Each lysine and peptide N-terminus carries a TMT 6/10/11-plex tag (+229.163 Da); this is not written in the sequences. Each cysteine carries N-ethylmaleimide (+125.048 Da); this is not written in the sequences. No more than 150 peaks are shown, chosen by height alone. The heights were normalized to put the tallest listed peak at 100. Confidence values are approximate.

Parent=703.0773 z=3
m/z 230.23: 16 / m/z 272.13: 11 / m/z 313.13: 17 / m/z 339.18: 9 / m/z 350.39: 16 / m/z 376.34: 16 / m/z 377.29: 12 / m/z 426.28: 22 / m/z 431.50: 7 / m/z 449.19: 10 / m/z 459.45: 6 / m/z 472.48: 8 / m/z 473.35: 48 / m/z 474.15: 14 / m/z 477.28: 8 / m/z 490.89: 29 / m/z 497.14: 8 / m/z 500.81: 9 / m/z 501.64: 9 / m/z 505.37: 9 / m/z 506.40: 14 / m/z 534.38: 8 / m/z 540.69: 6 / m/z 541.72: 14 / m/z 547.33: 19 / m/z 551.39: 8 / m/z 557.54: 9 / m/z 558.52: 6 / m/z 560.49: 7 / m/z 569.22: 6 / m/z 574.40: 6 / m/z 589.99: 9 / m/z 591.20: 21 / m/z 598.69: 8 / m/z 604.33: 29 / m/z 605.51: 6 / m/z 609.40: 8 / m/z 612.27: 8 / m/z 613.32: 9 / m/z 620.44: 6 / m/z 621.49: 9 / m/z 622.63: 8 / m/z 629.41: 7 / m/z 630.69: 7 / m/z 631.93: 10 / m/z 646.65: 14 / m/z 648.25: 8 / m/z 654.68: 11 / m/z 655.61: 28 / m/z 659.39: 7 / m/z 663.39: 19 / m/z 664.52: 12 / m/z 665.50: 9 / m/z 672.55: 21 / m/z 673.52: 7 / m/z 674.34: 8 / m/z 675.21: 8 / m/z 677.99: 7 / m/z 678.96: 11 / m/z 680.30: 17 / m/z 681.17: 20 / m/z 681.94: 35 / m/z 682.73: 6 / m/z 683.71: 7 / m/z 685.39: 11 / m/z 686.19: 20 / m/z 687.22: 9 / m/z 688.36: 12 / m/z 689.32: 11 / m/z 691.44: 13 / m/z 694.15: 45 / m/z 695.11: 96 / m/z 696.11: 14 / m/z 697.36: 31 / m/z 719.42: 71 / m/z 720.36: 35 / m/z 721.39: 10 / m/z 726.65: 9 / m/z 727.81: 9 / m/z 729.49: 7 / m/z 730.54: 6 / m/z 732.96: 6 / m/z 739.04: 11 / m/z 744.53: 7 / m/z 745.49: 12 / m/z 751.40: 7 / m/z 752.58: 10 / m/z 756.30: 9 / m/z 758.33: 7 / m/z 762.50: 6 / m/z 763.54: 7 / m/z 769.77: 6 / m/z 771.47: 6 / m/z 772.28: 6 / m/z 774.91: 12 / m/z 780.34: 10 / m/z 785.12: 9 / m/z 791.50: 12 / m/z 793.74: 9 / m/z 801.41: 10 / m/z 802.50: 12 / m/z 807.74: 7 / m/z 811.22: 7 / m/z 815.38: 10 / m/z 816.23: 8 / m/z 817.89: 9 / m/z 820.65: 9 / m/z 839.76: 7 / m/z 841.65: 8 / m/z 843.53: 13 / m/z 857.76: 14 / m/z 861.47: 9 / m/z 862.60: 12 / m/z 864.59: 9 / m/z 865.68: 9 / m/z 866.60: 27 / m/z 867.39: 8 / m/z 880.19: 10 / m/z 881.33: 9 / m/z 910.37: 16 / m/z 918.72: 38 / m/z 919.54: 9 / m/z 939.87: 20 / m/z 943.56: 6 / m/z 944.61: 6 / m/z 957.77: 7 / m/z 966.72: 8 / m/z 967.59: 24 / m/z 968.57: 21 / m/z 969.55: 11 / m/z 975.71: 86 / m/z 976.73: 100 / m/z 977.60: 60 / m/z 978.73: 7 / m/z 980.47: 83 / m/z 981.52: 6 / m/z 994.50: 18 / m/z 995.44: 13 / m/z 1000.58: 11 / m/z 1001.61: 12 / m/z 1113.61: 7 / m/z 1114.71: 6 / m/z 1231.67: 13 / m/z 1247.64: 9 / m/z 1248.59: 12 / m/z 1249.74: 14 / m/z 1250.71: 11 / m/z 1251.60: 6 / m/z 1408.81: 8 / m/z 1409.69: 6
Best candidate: FQVDFQLGNSLKPR
Assignment confidence: 0.95
Theoretical neutral mass: 2106.1992 Da
Intensity explained: 20%
Backbone bonds with an ion: 9 of 13
From protein: Galectin-8 (Lgals8, Q9JL15)
Order taken from the database: F1-Q2, N9-L11, P13-R14
Identified fragments: y2 = 272.13; y6^2+ = 472.48; a2 = 477.28; y7^2+ = 500.81; b2 = 505.37; y8^2+ = 557.54; b3 = 604.33; b3 isotope = 605.51; y9^2+ = 621.49; y3 = 629.41; y10^2+ = 695.11; precursor-18^3+ = 697.36; b4 = 719.42; b4 isotope = 720.36; y11^2+ = 752.58; b12^2+ = 918.72; y6 = 943.56; b6 = 994.50; b6 isotope = 995.44; y7 = 1000.58; y8 = 1113.61; y8 isotope = 1114.71

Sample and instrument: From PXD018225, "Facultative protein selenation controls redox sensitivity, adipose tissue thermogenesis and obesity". Material from Mus musculus was analysed. The peptides come from proteins digested with trypsin. Acquired on LTQ Orbitrap Velos with CID. Expect fragment mass errors of up to 0.5 m/z.